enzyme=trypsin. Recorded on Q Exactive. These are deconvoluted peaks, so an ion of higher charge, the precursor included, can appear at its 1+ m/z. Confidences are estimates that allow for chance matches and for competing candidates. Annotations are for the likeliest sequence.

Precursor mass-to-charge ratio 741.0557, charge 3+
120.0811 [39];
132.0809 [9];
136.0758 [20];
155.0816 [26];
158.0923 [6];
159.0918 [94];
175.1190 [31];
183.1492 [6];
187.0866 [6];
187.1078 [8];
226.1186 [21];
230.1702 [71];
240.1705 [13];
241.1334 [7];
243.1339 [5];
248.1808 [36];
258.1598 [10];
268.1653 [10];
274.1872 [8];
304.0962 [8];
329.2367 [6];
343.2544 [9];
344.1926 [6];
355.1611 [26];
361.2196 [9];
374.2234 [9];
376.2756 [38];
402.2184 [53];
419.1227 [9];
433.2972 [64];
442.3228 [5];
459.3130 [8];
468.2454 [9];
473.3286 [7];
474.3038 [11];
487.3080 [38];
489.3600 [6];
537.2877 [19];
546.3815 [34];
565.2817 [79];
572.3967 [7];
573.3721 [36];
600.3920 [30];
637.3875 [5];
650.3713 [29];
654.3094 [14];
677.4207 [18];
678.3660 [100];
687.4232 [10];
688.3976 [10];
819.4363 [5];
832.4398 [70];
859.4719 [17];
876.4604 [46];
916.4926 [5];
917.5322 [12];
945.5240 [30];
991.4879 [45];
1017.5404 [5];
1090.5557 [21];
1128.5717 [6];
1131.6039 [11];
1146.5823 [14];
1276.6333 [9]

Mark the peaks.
{"175.1190": "y1 +R", "274.1872": "y2 +V", "361.2196": "y3 +S", "474.3038": "y4 +L", "573.3721": "y5 +V", "688.3976": "y6 +D", "819.4363": "y7 +M", "876.4604": "y8 +G", "991.4879": "y9 +D", "1090.5557": "y10 +V", "1276.6333": "y11 +W", "402.2184": "b2 +[TMT6plex]-GD", "565.2817": "b3 +Y", "678.3660": "b4 +I", "832.4398": "b6 +PG", "945.5240": "b7 +I", "1131.6039": "b8 +W", "158.0923": "y1-17", "344.1926": "y3-17", "374.2234": "a2", "537.2877": "a3", "650.3713": "a4", "917.5322": "a7", "155.0816": "int(PG)", "187.1078": "int(SV)", "268.1653": "int(IPG)", "304.0962": "int(DGM)", "419.1227": "int(DGMD)", "136.0758": "imm(Y)", "159.0918": "imm(W)", "230.1702": "whole tag"}

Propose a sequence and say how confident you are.
[TMT6plex]-GDYIPGIWVDGMDVLSVR - high

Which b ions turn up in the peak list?
b2, b3, b4, b6, b7 and b8.

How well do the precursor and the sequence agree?
The expected m/z is 741.0557, making the error 0.0 ppm.

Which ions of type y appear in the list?
y1, y2, y3, y4, y5, y6, y7, y8, y9, y10 and y11.

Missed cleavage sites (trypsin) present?
None.